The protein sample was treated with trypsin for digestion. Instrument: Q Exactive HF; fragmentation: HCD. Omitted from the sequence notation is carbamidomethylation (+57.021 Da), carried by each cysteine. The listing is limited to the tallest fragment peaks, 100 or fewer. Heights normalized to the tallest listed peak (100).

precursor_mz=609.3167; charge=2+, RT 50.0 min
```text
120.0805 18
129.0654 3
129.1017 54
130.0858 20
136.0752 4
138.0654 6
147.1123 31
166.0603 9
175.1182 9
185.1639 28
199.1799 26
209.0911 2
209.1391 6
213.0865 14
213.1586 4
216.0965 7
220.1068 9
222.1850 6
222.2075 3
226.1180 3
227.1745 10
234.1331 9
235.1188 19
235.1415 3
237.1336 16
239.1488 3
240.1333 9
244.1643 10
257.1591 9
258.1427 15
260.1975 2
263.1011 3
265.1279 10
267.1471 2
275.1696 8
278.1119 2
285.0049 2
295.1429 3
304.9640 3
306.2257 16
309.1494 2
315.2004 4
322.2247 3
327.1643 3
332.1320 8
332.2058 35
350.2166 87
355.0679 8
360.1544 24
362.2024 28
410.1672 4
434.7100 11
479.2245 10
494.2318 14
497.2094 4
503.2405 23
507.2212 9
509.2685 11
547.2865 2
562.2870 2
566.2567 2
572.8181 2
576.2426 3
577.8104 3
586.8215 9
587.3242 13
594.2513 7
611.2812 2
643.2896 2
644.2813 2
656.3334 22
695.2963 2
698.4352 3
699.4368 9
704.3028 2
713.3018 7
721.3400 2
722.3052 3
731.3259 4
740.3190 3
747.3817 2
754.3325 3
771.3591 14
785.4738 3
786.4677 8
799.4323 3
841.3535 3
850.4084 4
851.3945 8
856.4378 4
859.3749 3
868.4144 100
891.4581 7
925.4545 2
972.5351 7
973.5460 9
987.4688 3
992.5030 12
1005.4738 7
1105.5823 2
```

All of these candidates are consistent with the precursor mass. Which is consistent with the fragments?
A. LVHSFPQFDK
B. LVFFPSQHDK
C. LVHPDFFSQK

C, peptide LVHPDFFSQK. Tally of matched b and y ions: 7 for A, 4 for B and 13 for C.

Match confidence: confident, 99%
Fragment ions:
y7 868.4144
b3 350.2166
y1-18 129.1017
b3-18 332.2058
y1 147.1123
y3 362.2024
a2 185.1639
internal-PDF 360.1544
y8^2+ 503.2405
y5 656.3334
y1-17 130.0858
internal-HP 235.1188
F immonium 120.0805
internal-VH 237.1336
y2-17 258.1427
internal-PD 213.0865
y8-18^2+ 494.2318
y6 771.3591
y7^2+ 434.7100
y4 509.2685
y2-18 257.1591
internal-PDFF 507.2212
y7-17 851.3945
y2 275.1696
internal-SQ 216.0965
internal-PDFFS 594.2513
y8 1005.4738
internal-VH-28 209.1391
internal-HPDF 497.2094
internal-DFF 410.1672
b7 856.4378
b2 213.1586
y7-18 850.4084
internal-DF 263.1011
a3 322.2247
internal-PDFFSQ 722.3052
internal-FF 295.1429
y6-17 754.3325
y8-18 987.4688
b8-18 925.4545
internal-FF-28 267.1471
Probable co-eluting peptide: ILTGLNYEAPK, 2+, precursor 609.84. Ions: b2 227.1745, y2 244.1643, y3 315.2004, y8 891.4581, y9 992.5030, y10 1105.5823